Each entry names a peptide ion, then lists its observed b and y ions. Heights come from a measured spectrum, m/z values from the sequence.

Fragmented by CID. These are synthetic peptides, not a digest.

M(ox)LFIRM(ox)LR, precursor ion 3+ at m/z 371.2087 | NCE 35
(824.416, 0.01) b6
(677.380, 0.01) b5
(591.340, 0.01) y4
(521.279, 0.01) b4
(482.792, 0.37) y7++
(469.254, 0.01) b7++
(435.238, 0.02) y3
(426.250, 1.00) y6++
(408.195, 0.04) b3
(352.715, 0.29) y5++
(339.194, 0.01) b5++
(296.173, 0.43) y4++
(288.203, 0.02) y2
(261.127, 0.11) b2
(218.123, 0.01) y3++
(175.119, 0.02) y1

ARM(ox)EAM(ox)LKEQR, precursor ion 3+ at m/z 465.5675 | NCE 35
(963.475, 0.03) b8
(835.380, 0.17) b7
(820.435, 0.05) y6
(722.296, 0.17) b6
(673.399, 0.26) y5
(610.792, 0.62) b10++
(575.261, 0.36) b5
(560.315, 0.39) y4
(546.762, 0.53) b9++
(504.223, 0.41) b4
(482.241, 0.06) b8++
(446.239, 1.00) y7++
(432.220, 0.70) y3
(410.721, 0.14) y6++
(375.181, 0.09) b3
(361.652, 0.12) b6++
(337.203, 0.26) y5++
(303.178, 0.83) y2
(280.661, 0.10) y4++
(228.146, 0.04) b2
(175.119, 0.52) y1

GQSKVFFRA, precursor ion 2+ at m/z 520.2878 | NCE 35
(950.521, 0.01) b8
(854.488, 0.46) y7
(794.420, 0.04) b7
(767.456, 0.24) y6
(647.351, 0.05) b6
(639.361, 1.00) y5
(540.293, 0.90) y4
(500.283, 0.26) b5
(491.777, 0.02) y8++
(475.764, 0.22) b8++
(427.748, 0.54) y7++
(401.214, 0.06) b4
(397.713, 0.01) b7++
(393.224, 0.16) y3
(384.232, 0.16) y6++
(320.184, 0.01) y5++
(273.119, 0.08) b3
(246.156, 0.05) y2
(201.111, 0.01) b4++
(186.087, 0.11) b2

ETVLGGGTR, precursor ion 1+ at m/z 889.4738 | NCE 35
(760.431, 1.00) y8
(715.362, 0.02) b8
(659.383, 0.08) y7
(614.314, 0.01) b7
(560.315, 0.08) y6
(557.293, 0.02) b6
(500.271, 0.05) b5
(447.231, 0.08) y5
(443.250, 0.01) b4
(390.210, 0.03) y4
(333.188, 0.03) y3
(330.166, 0.02) b3
(276.167, 0.01) y2

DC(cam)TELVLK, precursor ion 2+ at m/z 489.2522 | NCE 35
(862.470, 0.01) y7
(831.392, 0.09) b7
(718.308, 0.09) b6
(702.440, 1.00) y6
(619.239, 0.04) b5
(601.392, 0.21) y5
(506.155, 0.02) b4
(472.349, 0.12) y4
(431.739, 0.06) y7++
(377.113, 0.04) b3
(359.265, 0.09) y3
(351.723, 0.01) y6++
(301.200, 0.01) y5++
(276.065, 0.28) b2
(260.197, 0.13) y2
(147.113, 0.03) y1

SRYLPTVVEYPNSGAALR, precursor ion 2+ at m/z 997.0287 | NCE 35
(1818.938, 0.25) b17
(1749.917, 0.26) y16
(1705.854, 0.08) b16
(1634.817, 0.07) b15
(1586.854, 0.12) y15
(1563.780, 0.05) b14
(1506.759, 0.04) b13
(1473.770, 0.79) y14
(1419.727, 0.07) b12
(1376.717, 0.09) y13
(1305.684, 0.02) b11
(1275.669, 0.15) y12
(1208.631, 0.40) b10
(1176.601, 0.45) y11
(1077.532, 0.28) y10
(1045.568, 0.85) b9
(953.513, 0.08) y17++
(948.490, 1.00) y9
(916.525, 0.17) b8
(909.973, 0.03) b17++
(875.462, 0.02) y16++
(853.431, 0.03) b16++
(817.457, 0.12) b7
(793.930, 0.02) y15++
(785.426, 0.42) y8
(782.394, 0.04) b14++
(737.388, 0.06) y14++
(718.388, 0.07) b6
(710.367, 0.01) b12++
(688.374, 0.05) y7
(653.346, 0.01) b11++
(638.338, 0.01) y12++
(617.341, 0.02) b5
(604.819, 0.01) b10++
(574.331, 0.06) y6
(539.270, 0.01) y10++
(523.287, 0.01) b9++
(520.288, 0.11) b4
(487.299, 0.03) y5
(430.277, 0.02) y4
(407.204, 0.05) b3
(359.240, 0.01) y3
(288.203, 0.01) y2

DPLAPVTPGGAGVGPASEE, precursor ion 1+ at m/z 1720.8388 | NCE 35
(1605.812, 0.05) y18
(1573.786, 0.10) b18
(1508.759, 0.04) y17
(1444.743, 0.03) b17
(1395.675, 0.23) y16
(1357.711, 0.04) b16
(1324.638, 0.82) y15
(1286.674, 0.01) b15
(1227.585, 0.01) y14
(1189.621, 0.06) b14
(1132.600, 0.21) b13
(1128.517, 0.34) y13
(1033.531, 0.02) b12
(1027.469, 1.00) y12
(976.510, 0.09) b11
(930.416, 0.03) y11
(905.473, 0.01) b10
(873.395, 0.03) y10
(848.451, 0.01) b9
(816.373, 0.02) y9
(791.430, 0.01) b8
(745.336, 0.05) y8
(694.377, 0.03) b7
(688.315, 0.01) y7
(593.329, 0.01) b6
(589.246, 0.06) y6
(532.225, 0.01) y5
(494.261, 0.01) b5